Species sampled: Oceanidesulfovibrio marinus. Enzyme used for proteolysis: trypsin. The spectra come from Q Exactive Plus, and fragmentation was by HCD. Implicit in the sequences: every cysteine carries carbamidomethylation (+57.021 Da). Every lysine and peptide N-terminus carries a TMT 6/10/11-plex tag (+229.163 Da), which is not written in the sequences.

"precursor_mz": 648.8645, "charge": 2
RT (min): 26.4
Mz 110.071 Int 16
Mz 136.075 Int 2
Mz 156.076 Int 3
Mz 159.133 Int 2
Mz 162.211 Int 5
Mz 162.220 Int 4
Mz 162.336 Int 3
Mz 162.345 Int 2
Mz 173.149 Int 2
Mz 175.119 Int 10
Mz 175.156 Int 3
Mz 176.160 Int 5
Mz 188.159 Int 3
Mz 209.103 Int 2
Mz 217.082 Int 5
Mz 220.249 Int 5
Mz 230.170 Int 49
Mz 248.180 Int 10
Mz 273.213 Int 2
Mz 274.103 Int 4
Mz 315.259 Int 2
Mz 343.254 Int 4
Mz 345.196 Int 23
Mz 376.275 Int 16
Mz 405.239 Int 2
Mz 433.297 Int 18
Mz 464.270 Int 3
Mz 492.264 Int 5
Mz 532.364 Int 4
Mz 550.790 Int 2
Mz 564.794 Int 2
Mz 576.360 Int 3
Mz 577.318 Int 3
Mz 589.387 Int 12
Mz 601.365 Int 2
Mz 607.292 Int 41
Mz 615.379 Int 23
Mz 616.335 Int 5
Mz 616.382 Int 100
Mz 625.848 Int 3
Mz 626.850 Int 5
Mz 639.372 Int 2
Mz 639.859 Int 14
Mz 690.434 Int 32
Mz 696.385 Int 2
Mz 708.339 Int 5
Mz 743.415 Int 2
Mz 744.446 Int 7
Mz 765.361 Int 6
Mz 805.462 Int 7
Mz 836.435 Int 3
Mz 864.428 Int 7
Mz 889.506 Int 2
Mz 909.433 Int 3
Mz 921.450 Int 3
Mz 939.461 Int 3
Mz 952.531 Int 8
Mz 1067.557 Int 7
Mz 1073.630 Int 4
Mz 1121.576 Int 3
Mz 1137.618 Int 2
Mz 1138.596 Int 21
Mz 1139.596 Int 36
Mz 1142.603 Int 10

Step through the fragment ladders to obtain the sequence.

Converting the precursor at m/z 648.8645 (2+) to neutral mass gives 1295.714 Da.

y-ion ladder, read starting at the C-terminus, from H2O plus a proton (19.018):
y1 376.275: +357.257 = K(+229.16)
y2 433.297: +57.022 = G
y3 532.364: +99.067 = V
y4 589.387: +57.023 = G
y5 690.434: +101.047 = T
y6 805.462: +115.028 = D
y7 952.531: +147.069 = F
Delta mass, final y ion to intact peptide (MH+): 344.19 = D with the terminal +229.16

b series, read from the N-terminus, beginning at a proton (1.007):
b1 345.196: +344.189 = D with the terminal +229.16
b2 492.264: +147.068 = F
b3 607.292: +115.028 = D
b4 708.339: +101.047 = T
b5 765.361: +57.022 = G
b6 864.428: +99.067 = V
b7 921.450: +57.022 = G
The gap from the last b ion to the whole peptide (MH+, less water) is 357.26, which corresponds to K(+229.16)

The spectrum is assigned to DFDTGVGK, calculated mass 1295.713 Da.

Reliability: 99%
Assignments: 230.17 cleaved tag, 274.10 DTG internal, 345.20 b1, 376.28 y1, 433.30 y2, 464.27 a2, 492.26 b2, 532.36 y3, 589.39 y4, 607.29 b3, 639.86 precursor-H2O++, 690.43 y5, 708.34 b4, 765.36 b5, 805.46 y6, 836.44 a6, 864.43 b6, 921.45 b7, 952.53 y7